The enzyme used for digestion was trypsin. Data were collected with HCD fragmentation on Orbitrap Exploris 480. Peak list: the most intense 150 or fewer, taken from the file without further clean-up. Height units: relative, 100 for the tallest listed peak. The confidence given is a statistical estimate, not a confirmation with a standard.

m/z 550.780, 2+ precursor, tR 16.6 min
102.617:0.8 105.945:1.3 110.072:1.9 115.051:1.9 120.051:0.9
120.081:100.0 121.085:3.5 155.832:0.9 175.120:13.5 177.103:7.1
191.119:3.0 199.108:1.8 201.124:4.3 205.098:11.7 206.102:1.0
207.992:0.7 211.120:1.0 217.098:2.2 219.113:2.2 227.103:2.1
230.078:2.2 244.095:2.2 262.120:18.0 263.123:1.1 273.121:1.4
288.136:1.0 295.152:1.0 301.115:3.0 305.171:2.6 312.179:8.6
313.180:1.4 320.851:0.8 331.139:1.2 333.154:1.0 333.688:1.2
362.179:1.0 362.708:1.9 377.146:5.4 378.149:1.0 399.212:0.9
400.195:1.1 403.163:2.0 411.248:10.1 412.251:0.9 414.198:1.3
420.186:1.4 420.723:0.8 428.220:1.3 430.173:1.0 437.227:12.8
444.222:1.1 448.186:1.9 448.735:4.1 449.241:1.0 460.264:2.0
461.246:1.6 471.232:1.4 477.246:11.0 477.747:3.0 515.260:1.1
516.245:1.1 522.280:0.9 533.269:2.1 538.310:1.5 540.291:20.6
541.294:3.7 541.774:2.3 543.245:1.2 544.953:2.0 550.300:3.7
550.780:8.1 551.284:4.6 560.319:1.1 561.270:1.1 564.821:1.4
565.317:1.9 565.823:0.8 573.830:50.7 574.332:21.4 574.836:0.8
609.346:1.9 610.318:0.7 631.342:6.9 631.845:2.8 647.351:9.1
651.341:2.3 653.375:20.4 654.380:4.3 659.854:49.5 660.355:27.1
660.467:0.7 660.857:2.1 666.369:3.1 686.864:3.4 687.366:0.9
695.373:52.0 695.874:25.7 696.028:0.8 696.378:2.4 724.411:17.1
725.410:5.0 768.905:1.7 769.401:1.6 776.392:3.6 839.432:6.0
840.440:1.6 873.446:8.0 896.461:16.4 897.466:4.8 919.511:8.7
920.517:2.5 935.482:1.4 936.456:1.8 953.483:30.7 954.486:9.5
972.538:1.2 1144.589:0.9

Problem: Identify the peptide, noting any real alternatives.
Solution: FGGDALEVHR
Probability: 0.99

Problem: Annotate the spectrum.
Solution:
H immonium: 110.072
int. GG: 115.051
F immonium: 120.081
F immonium isotope: 121.085
y1: 175.120
a2: 177.103
b2: 205.098
b2 isotope: 206.102
int. GGD: 230.078
int. GDA: 244.095
b3: 262.120
b3 isotope: 263.123
y2-NH3: 295.152
int. GGDA: 301.115
y2: 312.179
y2 isotope: 313.180
y6++: 362.708
b4: 377.146
b4 isotope: 378.149
y3: 411.248
y3 isotope: 412.251
a5: 420.186
b5-H2O: 430.173
b5: 448.186
y8++: 448.735
y8++ isotope: 449.241
y9++: 477.246
y9++ isotope: 477.747
y4-H2O: 522.280
y4: 540.291
y4 isotope: 541.294
precursor-H2O++: 541.774
precursor++: 550.780
precursor++ isotope: 551.284
b6: 561.270
y5: 653.375
y5 isotope: 654.380
y6: 724.411
y6 isotope: 725.410
y7: 839.432
y7 isotope: 840.440
y8: 896.461
y8 isotope: 897.466
y9-NH3: 936.456
y9: 953.483
y9 isotope: 954.486

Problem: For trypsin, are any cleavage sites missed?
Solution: The peptide contains none.

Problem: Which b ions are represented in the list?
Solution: b2, b3, b4, b5 and b6.

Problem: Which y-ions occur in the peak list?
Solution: y1, y2, y3, y4, y5, y6, y7, y8 and y9.